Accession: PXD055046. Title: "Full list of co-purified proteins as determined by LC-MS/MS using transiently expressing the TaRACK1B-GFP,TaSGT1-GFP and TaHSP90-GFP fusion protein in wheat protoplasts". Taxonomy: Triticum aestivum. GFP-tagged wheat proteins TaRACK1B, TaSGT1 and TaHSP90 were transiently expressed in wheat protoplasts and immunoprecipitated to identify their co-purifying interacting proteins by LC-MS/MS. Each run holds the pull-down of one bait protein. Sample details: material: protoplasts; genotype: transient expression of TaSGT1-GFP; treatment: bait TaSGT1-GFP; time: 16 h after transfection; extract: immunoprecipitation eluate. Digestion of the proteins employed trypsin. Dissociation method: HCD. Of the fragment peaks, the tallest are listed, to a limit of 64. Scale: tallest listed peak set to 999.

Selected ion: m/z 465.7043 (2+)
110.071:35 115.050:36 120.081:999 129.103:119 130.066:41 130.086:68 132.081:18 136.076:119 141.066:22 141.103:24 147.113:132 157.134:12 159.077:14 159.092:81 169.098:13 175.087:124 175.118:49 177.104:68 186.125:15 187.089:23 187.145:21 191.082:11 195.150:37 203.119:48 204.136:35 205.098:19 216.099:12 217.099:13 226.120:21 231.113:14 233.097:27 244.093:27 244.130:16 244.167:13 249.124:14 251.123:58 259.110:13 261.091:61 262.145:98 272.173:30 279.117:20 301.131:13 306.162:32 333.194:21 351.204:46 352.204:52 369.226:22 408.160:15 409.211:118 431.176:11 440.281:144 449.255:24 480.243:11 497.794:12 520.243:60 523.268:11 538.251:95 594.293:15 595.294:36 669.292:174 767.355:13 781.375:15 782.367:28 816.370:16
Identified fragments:
| m/z | ion |
|---|---|
| 147.11 | y1 +K |
| 409.21 | y3 +FD |
| 538.25 | y4 +E |
| 669.29 | y5 +M |
| 816.37 | y6 +F |
| 115.05 | b2 +GG |
| 129.10 | y1-H2O |
| 130.09 | y1-NH3 |
| 244.13 | y2-H2O |
| 520.24 | y4-H2O |
| 177.10 | internal-GF-CO |
| 205.10 | internal-GF |
| 233.10 | internal-ME-CO |
| 251.12 | internal-FM-CO |
| 261.09 | internal-ME |
| 279.12 | internal-FM |
| 408.16 | internal-FME |
| 120.08 | imm(F) |
Likeliest peptide: GGFMEFDK
Probability correct: 99%
PTMs: none | Elemental formula: C42H59N9O13S | Precursor mass error: -1.3 ppm | Intensity explained: 58% | Backbone bonds with an ion: 5 of 7 | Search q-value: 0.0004 | Order not fixed by the main ion series: F6-D7